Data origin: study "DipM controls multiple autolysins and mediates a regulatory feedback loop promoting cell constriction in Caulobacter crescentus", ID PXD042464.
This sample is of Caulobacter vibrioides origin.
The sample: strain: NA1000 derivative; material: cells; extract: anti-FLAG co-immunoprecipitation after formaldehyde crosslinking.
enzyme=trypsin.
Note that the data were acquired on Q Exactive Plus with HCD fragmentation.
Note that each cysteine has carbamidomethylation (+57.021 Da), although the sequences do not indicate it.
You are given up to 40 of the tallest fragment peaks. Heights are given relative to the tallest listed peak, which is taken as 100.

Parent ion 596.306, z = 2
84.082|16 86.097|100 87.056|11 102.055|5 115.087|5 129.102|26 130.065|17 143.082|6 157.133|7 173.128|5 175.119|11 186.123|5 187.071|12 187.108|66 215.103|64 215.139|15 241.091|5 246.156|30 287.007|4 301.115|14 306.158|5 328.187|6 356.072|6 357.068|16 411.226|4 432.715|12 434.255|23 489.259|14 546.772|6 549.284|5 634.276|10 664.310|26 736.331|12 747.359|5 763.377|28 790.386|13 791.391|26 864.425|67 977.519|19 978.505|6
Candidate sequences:
* DVITVDDMRK: confident
PTMs: none | Calculated monoisotopic mass: 1190.5965 Da | Explained intensity: 67% | Source protein: Adenosylhomocysteinase (ahcY, Q9ABH0) | Position in protein: 313-322 | Protein's organism: Caulobacter vibrioides | Neutral mass: 1190.597 Da
Labelled peaks:
434.26,y3
549.28,y4
664.31,y5
763.38,y6
864.43,y7
432.72,y7²⁺
977.52,y8
489.26,y8²⁺
215.10,b2
328.19,b3
129.10,y1-H2O
411.23,b4-H2O
187.11,a2
215.14,int IT
84.08,immonium K-NH3
86.10,immonium L/I